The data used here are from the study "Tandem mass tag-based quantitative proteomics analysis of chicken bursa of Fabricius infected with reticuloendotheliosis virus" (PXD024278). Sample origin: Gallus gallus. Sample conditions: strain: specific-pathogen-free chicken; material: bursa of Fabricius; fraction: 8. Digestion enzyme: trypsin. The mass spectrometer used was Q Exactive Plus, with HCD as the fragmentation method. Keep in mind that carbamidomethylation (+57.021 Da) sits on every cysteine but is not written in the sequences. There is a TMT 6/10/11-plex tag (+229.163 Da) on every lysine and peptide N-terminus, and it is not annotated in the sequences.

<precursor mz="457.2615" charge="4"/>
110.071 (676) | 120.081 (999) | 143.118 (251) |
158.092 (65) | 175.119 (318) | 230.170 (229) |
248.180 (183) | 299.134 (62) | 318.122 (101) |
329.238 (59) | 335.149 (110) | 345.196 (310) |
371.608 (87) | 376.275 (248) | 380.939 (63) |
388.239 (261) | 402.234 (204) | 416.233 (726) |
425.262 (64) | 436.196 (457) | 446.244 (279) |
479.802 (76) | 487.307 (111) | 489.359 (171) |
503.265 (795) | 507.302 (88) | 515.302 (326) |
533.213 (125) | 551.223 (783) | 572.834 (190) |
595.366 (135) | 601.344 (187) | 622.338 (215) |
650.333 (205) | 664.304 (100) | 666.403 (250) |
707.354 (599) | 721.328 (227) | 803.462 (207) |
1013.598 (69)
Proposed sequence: DAVPSNPLHAAVHLR, 99%
Share of listed intensity explained: 39% | Backbone bonds with an ion: 9 of 14 | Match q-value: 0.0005 | From protein: NHS like 3 (KIAA1522, A0A8V0Z2N9) | Position in protein: 1007-1021 | Taxon: Gallus gallus | Order taken from the database: P4-N6, P7-L8, A11-V12, H13-L14
Fragment assignments:
- immonium H, 110.071
- y(1)-NH3, 158.092
- y(1), 175.119
- cleaved tag, 230.170
- int PSN, 299.134
- b(1), 345.196
- a(2), 388.239
- y(7)²⁺, 402.234
- b(2), 416.233
- y(3), 425.262
- a(3), 487.307
- y(9)²⁺, 507.302
- b(3), 515.302
- y(5), 595.366
- y(6), 666.403
- y(7), 803.462
- y(9), 1013.598